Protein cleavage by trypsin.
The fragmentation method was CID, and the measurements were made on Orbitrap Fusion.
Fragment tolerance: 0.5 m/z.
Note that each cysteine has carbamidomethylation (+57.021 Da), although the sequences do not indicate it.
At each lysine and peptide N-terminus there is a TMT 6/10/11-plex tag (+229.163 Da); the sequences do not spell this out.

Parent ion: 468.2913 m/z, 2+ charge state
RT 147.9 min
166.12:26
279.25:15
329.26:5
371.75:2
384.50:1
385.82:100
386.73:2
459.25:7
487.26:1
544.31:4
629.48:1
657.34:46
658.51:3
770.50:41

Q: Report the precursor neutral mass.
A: 934.568 Da, which is the difference m/z − 1.00728 multiplied by 2.

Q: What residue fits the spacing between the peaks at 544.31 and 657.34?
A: Measured gap 113.03 versus residue mass 113.08: a match to leucine or isoleucine (L/I).

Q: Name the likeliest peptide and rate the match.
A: GSIGLIF (0.99)

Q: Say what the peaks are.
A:
b(5) 657.34
b(6) 770.50
y(1) 166.12
y(2) 279.25
b(4) 544.31
b(5) M+1 658.51
b(3) 487.26

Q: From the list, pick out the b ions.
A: b3, b4, b5 and b6.